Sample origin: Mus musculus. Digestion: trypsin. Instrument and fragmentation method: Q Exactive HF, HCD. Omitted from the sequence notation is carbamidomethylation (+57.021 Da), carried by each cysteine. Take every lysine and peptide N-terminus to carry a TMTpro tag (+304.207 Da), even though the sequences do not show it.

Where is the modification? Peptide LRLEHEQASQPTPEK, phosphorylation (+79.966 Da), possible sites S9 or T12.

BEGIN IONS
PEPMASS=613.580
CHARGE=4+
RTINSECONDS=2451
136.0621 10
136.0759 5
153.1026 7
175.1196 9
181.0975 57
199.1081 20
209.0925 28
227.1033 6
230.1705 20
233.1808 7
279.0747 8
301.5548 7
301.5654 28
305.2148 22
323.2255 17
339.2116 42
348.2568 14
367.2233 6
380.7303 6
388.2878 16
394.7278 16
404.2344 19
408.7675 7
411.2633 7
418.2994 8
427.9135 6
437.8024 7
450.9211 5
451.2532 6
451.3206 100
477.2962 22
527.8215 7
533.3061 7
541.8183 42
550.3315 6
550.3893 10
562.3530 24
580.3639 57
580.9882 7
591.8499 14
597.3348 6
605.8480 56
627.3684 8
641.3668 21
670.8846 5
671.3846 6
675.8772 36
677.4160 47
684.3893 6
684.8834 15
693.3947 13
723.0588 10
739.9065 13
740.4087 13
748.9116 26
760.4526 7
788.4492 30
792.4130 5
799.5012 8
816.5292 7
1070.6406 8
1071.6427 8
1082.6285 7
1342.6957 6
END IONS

The site is T12: LRLEHEQASQPT(+79.97)PEK. b9^2 at 684.8834 and b10^2 at 748.9116 can be matched with the modification on T12, but not with it on S9.

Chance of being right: 0.98
Fragment ions:
199.1081 PE-CO internal
209.0925 PE-H2O internal
227.1033 PE internal
279.0747 PT(+79.97) internal
305.2148 cleaved tag
339.2116 y3^2
380.7303 y4-H3PO4^2
404.2344 b7^3
408.7675 b4^2
418.2994 b1
427.9135 b8^3
451.3206 y1
477.2962 b5^2
533.3061 b6-NH3^2
541.8183 b6^2
562.3530 y2-H2O
580.3639 y2
597.3348 b7-NH3^2
605.8480 b7^2
641.3668 b8^2
675.8772 b9-H2O^2
677.4160 y3
684.8834 b9^2
739.9065 b10-H2O^2
740.4087 b10-H2O^2 13C
748.9116 b10^2
760.4526 y4-H3PO4
799.5012 b4-NH3
816.5292 b4
1082.6285 b6